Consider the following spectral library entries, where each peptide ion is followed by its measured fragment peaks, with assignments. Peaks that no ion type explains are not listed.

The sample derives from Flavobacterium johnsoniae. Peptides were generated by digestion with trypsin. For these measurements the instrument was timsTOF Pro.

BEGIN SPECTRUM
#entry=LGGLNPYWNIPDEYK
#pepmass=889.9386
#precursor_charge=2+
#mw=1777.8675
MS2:
310.181	0.03 = y2
342.177	0.15 = internal GGLN
427.266	0.05 = a5
438.234	0.16 = b5-NH3
455.262	0.15 = b5
535.295	0.05 = b6-NH3
554.243	0.05 = y4
651.299	0.58 = y5
662.817	0.07 = y10²⁺
697.357	0.03 = b7-H2O
878.426	0.12 = y7
901.455	0.05 = b8
1064.502	0.20 = y8
1128.581	0.19 = b10
1324.619	0.09 = y10
1325.617	0.13 = y10 13C
1438.673	0.11 = y11
1778.867	1.00 = precursor
END SPECTRUM
Match probability: 99%

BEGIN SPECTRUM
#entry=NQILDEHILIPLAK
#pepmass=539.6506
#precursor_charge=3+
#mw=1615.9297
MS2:
226.078	0.08 = b2-NH3
282.179	0.13 = internal PLA
319.214	0.07 = y6-NH3²⁺
331.233	0.06 = y3
339.168	0.11 = b3-NH3
340.257	0.07 = internal ILI
382.137	0.19 = internal DEH
428.287	0.57 = y4
452.802	0.17 = y8²⁺
469.276	0.08 = b4
517.322	0.17 = y9²⁺
654.454	0.32 = y6
687.918	0.09 = y12²⁺
743.444	0.07 = y13-NH3²⁺
767.536	0.22 = y7
1148.676	0.39 = y10
1261.739	1.00 = y11
END SPECTRUM
Match probability: 99%

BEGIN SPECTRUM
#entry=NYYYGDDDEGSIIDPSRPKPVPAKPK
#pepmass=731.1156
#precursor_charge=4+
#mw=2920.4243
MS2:
244.164	0.08 = y2
250.118	0.21 = a2
327.133	0.20 = internal YY
360.103	0.09 = internal DDE
441.173	0.40 = b3
540.350	0.16 = y5
604.231	0.06 = b4
651.401	0.37 = y12²⁺
736.463	0.10 = y7
776.284	0.06 = b6
822.004	0.14 = y15²⁺
827.754	0.06 = y23³⁺
961.603	0.08 = y9
1301.797	0.75 = y12
1416.838	0.33 = y13
1529.916	1.00 = y14
1787.058	0.25 = y17
2318.201	0.66 = y22
2644.327	0.84 = y24
END SPECTRUM
Match probability: 99%

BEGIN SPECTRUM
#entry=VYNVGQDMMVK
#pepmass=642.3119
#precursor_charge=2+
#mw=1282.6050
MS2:
235.143	0.09 = a2
263.136	0.04 = b2
377.181	0.25 = b3
377.217	0.10 = y3
477.183	0.08 = internal DMMV
511.246	0.06 = y9²⁺
511.751	0.06 = y9²⁺ 13C
583.773	0.06 = y10-H2O²⁺
751.344	0.04 = y6
808.367	1.00 = y7
907.431	0.42 = y8
1004.449	0.06 = y9-NH3
1021.478	0.41 = y9
1184.565	0.04 = y10
END SPECTRUM
Match probability: 99%